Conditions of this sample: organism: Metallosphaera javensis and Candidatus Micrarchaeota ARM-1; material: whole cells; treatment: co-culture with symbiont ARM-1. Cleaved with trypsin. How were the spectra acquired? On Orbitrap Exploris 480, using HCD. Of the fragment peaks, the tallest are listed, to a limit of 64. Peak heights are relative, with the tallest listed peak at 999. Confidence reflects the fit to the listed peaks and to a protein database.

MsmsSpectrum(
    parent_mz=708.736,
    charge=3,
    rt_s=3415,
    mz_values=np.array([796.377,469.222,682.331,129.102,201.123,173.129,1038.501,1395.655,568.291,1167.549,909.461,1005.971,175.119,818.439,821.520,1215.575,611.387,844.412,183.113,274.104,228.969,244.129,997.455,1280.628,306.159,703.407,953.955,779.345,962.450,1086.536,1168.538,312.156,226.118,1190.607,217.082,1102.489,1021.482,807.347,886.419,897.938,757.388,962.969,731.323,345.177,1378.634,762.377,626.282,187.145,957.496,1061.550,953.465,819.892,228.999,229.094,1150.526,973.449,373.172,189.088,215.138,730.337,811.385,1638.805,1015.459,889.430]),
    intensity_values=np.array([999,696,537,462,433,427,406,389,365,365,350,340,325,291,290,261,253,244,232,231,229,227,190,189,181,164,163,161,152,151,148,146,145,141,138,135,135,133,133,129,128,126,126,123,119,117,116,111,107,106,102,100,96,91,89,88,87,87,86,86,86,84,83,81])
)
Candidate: RIEVIPLIEDKDSLLNTR [90%]
Modified residues: none
Calculated monoisotopic mass: 2123.1950 Da
Share of listed intensity explained: 12%
Bonds covered: 7 of 17
Precursor neutral mass: 2123.186 Da
Residues whose order the peaks leave open: R1-I5, P6-L7, D10-K11, S13-T17
What each peak is:
175.12 y1
703.41 y6
818.44 y7
1061.55 y9
1190.61 y10
611.39 b5
821.52 b7